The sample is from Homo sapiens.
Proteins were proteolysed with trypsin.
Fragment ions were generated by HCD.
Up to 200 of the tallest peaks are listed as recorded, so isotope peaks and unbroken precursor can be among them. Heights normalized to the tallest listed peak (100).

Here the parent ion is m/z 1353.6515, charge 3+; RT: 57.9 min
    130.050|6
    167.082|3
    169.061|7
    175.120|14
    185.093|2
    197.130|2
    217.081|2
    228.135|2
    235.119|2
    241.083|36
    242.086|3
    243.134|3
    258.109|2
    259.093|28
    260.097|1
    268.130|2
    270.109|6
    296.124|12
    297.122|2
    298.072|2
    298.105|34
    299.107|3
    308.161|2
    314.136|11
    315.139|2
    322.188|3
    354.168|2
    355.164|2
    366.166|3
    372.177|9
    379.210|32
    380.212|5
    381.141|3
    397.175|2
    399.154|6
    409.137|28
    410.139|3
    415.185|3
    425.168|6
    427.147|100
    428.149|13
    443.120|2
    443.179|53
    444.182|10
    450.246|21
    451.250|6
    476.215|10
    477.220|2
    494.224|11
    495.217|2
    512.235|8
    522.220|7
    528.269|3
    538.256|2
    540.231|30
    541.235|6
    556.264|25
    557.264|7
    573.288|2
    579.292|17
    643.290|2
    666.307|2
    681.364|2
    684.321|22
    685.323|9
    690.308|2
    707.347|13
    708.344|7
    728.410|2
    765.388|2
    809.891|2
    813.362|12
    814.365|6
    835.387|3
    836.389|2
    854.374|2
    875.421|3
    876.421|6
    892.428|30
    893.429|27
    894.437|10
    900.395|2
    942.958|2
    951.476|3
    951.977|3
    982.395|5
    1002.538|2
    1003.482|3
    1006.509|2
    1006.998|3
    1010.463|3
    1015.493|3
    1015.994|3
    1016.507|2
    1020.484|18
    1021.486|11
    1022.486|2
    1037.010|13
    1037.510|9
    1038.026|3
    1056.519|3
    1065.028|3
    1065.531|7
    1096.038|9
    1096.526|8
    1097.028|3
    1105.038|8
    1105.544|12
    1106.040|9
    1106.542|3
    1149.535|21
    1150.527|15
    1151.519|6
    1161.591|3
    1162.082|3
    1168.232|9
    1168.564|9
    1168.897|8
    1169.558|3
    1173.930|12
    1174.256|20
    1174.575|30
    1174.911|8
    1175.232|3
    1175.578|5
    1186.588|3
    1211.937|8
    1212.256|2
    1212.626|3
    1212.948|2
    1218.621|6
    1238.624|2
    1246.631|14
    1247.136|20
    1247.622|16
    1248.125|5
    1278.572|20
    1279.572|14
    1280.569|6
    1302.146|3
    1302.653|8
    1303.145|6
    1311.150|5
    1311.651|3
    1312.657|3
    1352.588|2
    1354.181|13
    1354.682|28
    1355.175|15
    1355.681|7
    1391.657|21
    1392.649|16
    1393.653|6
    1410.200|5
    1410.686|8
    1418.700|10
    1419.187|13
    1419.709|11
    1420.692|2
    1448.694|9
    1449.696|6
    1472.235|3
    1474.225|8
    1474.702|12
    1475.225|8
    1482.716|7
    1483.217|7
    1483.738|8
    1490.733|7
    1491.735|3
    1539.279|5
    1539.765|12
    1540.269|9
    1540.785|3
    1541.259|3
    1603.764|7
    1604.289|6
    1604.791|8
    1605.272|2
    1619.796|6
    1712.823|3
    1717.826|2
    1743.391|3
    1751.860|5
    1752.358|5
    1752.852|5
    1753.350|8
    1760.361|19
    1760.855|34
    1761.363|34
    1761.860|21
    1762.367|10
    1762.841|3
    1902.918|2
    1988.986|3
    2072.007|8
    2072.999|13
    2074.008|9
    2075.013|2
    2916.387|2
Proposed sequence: (pyro)-QGEELPSEELQESQGLLHPQEVQVLEEQGQQEAGFR
Posterior probability: 0.99
Modified residues: cyclisation to pyroglutamate on the N-terminus
Bond coverage: 24 of 35
Source protein: Rho guanine nucleotide exchange factor 35 (ARHGEF35, A5YM69)
Organism: Homo sapiens
Order taken from the database: Q1-G2, P6-E9, E12-Q14, G15-L16, P19-V22, G29-Q30
Peaks accounted for: 167.08: internal PS-H2O, 169.06: b2, 175.12: y1, 185.09: internal PS, 217.08: internal SE, 228.14: internal VQ, 235.12: internal HP, 241.08: internal EE-H2O, 242.09: internal EE-H2O iso1, 243.13: internal EL, 258.11: internal QE, 259.09: internal EE, 260.10: internal EE iso1, 270.11: a3, 296.12: internal PSE-H2O, 298.11: b3, 299.11: b3 iso1, 314.14: internal PSE, 315.14: internal PSE iso1, 322.19: y2, 354.17: internal EEL-H2O, 355.16: internal PQE, 372.18: internal EEL, 379.21: y3, 380.21: y3 iso1, 399.15: a4, 409.14: b4-H2O, 410.14: b4-H2O iso1, 427.15: b4, 428.15: b4 iso1, 443.18: internal PSEE, 444.18: internal PSEE iso1, 450.25: y4, 451.25: y4 iso1, 512.24: a5, 522.22: b5-H2O, 540.23: b5, 541.24: b5 iso1, 556.26: internal PSEEL, 557.26: internal PSEEL iso1, 579.29: y5, 684.32: internal PSEELQ, 685.32: internal PSEELQ iso1, 707.35: y6, 809.89: y14(2+), 892.43: y8, 893.43: y8 iso1, 894.44: y8 iso2, 982.40: b9, 1020.48: y9, 1021.49: y9 iso1, 1022.49: y9 iso2, 1096.04: y19-H2O(2+), 1096.53: y19-NH3(2+), 1097.03: y19-NH3(2+) iso1, 1105.04: y19(2+), 1105.54: y19(2+) iso1, 1106.04: y19(2+) iso2, 1106.54: y19(2+) iso3, 1149.54: y10, 1161.59: y20(2+), 1246.63: y22(2+), 1247.14: y22(2+) iso1, 1278.57: y11, 1279.57: y11 iso1, 1280.57: y11 iso2, 1302.15: y23-NH3(2+), 1302.65: y23-NH3(2+) iso1, 1303.15: y23-NH3(2+) iso2, 1391.66: y12, 1392.65: y12 iso1, 1393.65: y12 iso2, 1410.20: y25-NH3(2+), 1418.70: y25(2+), 1474.23: y26-NH3(2+), 1482.72: y26(2+), 1483.22: y26(2+) iso1, 1490.73: y13, 1491.74: y13 iso1, 1539.28: y27(2+), 1751.86: y31-NH3(2+), 1752.36: y31-NH3(2+) iso1, 1752.85: y31-NH3(2+) iso2, 1753.35: y31-NH3(2+) iso3, 1760.36: y31(2+), 1760.86: y31(2+) iso1, 1761.36: y31(2+) iso2, 1761.86: y31(2+) iso3, 2072.01: y18, 2073.00: y18 iso1, 2074.01: y18 iso2, 2075.01: y18 iso3